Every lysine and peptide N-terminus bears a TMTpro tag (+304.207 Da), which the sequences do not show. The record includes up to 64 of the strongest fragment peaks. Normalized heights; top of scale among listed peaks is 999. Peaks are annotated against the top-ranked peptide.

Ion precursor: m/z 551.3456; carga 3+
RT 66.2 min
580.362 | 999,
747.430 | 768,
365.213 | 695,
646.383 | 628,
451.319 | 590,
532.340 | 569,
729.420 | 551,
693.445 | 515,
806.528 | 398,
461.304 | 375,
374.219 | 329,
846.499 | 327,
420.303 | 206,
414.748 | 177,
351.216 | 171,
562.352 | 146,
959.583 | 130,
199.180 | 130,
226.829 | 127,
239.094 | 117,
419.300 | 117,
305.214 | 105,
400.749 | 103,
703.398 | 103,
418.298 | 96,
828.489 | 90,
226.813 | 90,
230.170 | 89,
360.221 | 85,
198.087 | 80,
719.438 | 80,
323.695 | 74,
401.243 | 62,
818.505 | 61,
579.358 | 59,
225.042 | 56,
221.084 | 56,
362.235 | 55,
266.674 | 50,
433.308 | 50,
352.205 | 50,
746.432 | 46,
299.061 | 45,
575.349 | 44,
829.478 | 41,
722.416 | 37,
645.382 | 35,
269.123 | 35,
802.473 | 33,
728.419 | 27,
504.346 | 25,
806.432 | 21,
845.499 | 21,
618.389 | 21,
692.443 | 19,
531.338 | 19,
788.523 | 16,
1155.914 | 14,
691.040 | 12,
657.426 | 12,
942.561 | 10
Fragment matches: y1 451.319 | y2 580.362 | y3 693.445 | y4 806.528 | b1 362.235 | b2 461.304 | b3 532.340 | b4 646.383 | b5 747.430 | b6 846.499 | b7 959.583 | y2-18 562.352 | y4-18 788.523 | b5-18 729.420 | b6-18 828.489 | b6-17 829.478 | b7-17 942.561 | a2 433.308 | a3 504.346 | a4 618.389 | a5 719.438 | a6 818.505 | tag ion 305.214
Peptide: GVANTVLIEK [high]
Chemical formula: C62[13C]14H132N14[15N]4O21 | Monoisotopic mass: 1651.0166 Da | Precursor mass error: -1.0 ppm | Matched intensity: 65% | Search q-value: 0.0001 | Neutral mass: 1651.015 Da

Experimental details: The proteins underwent trypsin digestion. Instrument of acquisition: Orbitrap Fusion Lumos.